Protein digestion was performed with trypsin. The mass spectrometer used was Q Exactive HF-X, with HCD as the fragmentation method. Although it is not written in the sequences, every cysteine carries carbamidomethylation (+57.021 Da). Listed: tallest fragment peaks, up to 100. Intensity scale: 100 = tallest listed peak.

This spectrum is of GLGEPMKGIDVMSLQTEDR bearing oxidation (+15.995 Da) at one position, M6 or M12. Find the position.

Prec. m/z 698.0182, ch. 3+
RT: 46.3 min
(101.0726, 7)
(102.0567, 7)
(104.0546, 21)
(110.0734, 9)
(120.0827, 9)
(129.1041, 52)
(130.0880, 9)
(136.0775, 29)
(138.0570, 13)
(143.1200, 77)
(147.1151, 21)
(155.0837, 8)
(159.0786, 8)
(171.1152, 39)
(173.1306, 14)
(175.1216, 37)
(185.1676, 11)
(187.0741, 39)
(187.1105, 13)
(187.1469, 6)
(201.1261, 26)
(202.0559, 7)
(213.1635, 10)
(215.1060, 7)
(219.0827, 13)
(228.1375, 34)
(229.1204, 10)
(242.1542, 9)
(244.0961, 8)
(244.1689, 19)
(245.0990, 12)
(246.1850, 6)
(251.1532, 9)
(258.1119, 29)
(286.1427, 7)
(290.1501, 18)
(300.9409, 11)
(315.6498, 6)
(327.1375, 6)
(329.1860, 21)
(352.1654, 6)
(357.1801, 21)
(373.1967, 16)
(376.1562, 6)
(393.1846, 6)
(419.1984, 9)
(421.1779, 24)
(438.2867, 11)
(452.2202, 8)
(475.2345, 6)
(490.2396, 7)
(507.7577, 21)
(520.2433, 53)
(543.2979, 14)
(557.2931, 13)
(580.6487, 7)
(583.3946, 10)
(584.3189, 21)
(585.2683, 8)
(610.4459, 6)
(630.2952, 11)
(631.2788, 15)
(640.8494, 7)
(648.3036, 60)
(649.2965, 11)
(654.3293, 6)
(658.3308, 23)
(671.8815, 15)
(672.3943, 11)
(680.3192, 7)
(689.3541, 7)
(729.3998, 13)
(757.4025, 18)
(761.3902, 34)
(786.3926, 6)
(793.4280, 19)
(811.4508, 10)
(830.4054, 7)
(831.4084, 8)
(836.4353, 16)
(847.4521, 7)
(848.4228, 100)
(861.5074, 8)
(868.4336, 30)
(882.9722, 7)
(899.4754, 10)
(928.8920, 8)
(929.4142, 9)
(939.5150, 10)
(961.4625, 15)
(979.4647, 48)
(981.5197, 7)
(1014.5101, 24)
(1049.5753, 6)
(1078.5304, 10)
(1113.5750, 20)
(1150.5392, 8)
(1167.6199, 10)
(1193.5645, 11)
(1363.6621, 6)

On the basis of b10^2 at 507.7577, y8 at 979.4647 and b10 at 1014.5101, the site that fits is M6, not M12. Assigned site M6: GLGEPM(+15.99)KGIDVMSLQTEDR.

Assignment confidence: 99%
Identified fragments: 101.0726 (immonium Q) | 102.0567 (immonium E) | 104.0546 (immonium M) | 143.1200 (a2) | 159.0786 (int(GE-28)) | 171.1152 (b2) | 173.1306 (int(SL-28)) | 175.1216 (y1) | 187.0741 (int(GE)) | 187.1105 (int(DV-28)) | 201.1261 (int(SL)) | 215.1060 (int(DV)) | 219.0827 (int(MS)) | 228.1375 (b3) | 229.1204 (int(ID)) | 242.1542 (int(LQ)) | 245.0990 (int(PM(+15.99))) | 286.1427 (int(GID)) | 290.1501 (y2) | 315.6498 (y5-18^2) | 329.1860 (a4) | 357.1801 (b4) | 373.1967 (int(PM(+15.99)K)) | 419.1984 (y3) | 490.2396 (y8^2) | 507.7577 (b10^2) | 520.2433 (y4) | 557.2931 (b11^2) | 630.2952 (y5-18) | 631.2788 (y5-17) | 648.3036 (y5) | 658.3308 (int(PM(+15.99)KGID)) | 761.3902 (y6) | 786.3926 (b8) | 830.4054 (y7-18) | 836.4353 (y15-64^2) | 848.4228 (y7) | 868.4336 (y15^2) | 899.4754 (b9) | 961.4625 (y17^2) | 979.4647 (y8) | 1014.5101 (b10) | 1049.5753 (b11-64) | 1078.5304 (y9) | 1113.5750 (b11) | 1193.5645 (y10) | 1363.6621 (y12)